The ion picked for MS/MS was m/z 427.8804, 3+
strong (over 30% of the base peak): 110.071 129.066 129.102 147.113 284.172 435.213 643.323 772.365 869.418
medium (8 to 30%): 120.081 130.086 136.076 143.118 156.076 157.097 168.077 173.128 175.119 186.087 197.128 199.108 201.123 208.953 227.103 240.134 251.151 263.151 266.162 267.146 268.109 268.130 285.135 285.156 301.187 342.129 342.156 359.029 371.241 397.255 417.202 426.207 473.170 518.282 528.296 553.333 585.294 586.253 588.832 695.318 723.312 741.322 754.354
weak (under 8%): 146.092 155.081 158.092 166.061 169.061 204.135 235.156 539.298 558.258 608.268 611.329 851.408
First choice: GAQGVPEDMLHK
Certainty: 0.99
Molecular formula: C54H88N16O18S
Theoretical neutral mass: 1280.6183 Da
Error: +0.8 ppm
Matched intensity: 65%
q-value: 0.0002
From protein: Class II fructose-1,6-bisphosphate aldolase (fba, A0A857DMQ4)
Residues: 232-243
Species: Dehalobacter restrictus
Peaks accounted for: immonium H (110.071), b2+ (129.066), y1-H2O+ (129.102), y1-NH3+ (130.086), y1+ (147.113), internal GV (157.097), internal QG-CO (158.092), internal QG (186.087), internal VP (197.128), internal PE-CO (199.108), internal PE (227.103), internal LH (251.151), y2-H2O+ (266.162), y2-NH3+ (267.146), y2+ (284.172), internal QGV (285.156), internal PED (342.129), y3+ (397.255), y7-H2O++ (426.207), y7++ (435.213), internal PEDM (473.170), y4+ (528.296), internal PEDML (586.253), y5+ (643.323), internal PEDMLH (723.312), y6-H2O+ (754.354), y6+ (772.365), y7-H2O+ (851.408), y7+ (869.418)

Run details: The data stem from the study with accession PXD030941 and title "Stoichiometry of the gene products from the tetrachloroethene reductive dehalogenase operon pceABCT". The sample was obtained from Dehalobacter restrictus. Enzyme: trypsin. Instrument used: Orbitrap Exploris 480. Fragmentation used: HCD.